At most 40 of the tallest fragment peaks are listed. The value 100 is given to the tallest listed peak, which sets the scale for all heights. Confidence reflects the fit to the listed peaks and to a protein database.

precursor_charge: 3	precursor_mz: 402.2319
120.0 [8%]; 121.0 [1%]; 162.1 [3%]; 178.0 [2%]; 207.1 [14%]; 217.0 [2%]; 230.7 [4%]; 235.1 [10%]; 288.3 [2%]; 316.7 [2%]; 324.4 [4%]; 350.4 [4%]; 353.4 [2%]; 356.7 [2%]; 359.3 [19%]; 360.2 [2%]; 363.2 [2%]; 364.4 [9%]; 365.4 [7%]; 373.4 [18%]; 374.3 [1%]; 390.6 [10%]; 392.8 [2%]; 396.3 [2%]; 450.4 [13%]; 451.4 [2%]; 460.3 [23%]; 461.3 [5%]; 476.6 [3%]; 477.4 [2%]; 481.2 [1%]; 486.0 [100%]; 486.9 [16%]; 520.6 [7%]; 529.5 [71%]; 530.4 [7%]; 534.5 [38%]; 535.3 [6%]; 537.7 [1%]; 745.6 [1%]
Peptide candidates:
#1 FSAK(ac)RLPSTR (confident)
PTMs: acetylation on K4; Theoretical neutral mass: 1203.6724 Da; Precursor error: +1.2 ppm; Matched intensity: 69%; From protein: Histone acetyltransferase p300 (EP300, Q09472); Taxon: Homo sapiens
Peak identities:
- 363.2: y3 +STR
- 460.3: y4 +P
- 230.7: y4++
- 450.4: y7++ +K(ac)RL
- 486.0: y8++ +A
- 324.4: y8+++
- 529.5: y9++ +S
- 353.4: y9+++
- 235.1: b2 +FS
- 373.4: b6++
- 520.6: y9-H2O++
- 217.0: b2-H2O
- 364.4: b6-H2O++
- 207.1: a2
- 120.0: imm F
- 461.3: y4 isotope

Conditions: Peptides were generated by digestion with trypsin. MS/MS on LTQ Orbitrap Elite, fragmentation by CID. Expect fragment mass errors of up to 0.5 m/z.